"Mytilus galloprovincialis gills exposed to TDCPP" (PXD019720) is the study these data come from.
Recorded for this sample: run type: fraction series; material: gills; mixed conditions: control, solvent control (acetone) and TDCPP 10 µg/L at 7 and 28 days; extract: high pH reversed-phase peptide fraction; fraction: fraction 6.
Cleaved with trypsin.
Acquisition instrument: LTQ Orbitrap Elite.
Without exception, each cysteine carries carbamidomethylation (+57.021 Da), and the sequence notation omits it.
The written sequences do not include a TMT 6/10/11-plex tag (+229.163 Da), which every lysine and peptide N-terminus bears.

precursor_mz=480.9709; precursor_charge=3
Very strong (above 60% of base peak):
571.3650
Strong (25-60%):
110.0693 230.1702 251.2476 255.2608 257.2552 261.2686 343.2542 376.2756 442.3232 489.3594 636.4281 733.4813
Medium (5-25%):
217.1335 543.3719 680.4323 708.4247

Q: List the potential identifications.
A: LVEHPFIK, confident

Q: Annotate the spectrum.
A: 376.28 is y1, 489.36 is y2, 636.43 is y3, 733.48 is y4, 343.25 is b1, 442.32 is b2, 571.37 is b3, 708.42 is b4, 543.37 is a3, 680.43 is a4, 110.07 is H immonium, 230.17 is intact tag